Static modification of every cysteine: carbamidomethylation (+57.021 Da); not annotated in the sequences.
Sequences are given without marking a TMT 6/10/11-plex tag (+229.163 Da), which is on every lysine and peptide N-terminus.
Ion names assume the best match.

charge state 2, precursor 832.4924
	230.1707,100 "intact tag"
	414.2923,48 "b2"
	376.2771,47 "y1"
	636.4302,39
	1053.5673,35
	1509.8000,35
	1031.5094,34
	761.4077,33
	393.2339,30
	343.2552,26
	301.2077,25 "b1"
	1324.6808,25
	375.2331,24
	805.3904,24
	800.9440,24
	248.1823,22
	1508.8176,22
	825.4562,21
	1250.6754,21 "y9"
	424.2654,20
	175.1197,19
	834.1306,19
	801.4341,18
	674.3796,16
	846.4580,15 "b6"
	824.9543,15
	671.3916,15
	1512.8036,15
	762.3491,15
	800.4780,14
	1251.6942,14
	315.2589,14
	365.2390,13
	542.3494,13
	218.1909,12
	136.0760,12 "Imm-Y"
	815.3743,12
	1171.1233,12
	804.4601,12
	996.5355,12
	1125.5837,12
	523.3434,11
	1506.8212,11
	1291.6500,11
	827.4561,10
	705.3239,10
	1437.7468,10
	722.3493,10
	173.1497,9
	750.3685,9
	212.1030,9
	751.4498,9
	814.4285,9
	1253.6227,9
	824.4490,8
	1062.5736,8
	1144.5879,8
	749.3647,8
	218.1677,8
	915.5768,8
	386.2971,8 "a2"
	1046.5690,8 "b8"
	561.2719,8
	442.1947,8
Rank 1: ALPYGDISELK, 0.99
Mods: only the fixed ones | Formula: C71[13C]8H128N14[15N]2O22 | Precursor mass error: +6.3 ppm | Matched intensity: 24% | From protein: N-acetylgalactosaminyltransferase 7 (Galnt7, Q9R0C5) | Organism: Rattus norvegicus

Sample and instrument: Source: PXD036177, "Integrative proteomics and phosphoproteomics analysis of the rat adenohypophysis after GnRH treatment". The sample derives from Rattus norvegicus. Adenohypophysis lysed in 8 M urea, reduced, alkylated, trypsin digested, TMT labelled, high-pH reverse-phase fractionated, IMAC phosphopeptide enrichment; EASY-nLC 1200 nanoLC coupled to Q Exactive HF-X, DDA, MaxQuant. Recorded for this sample: material: adenohypophysis; multiplexed conditions: negative control and GnRH (gonadorelin) treated. Digestion enzyme: trypsin. Peptides were fragmented with HCD.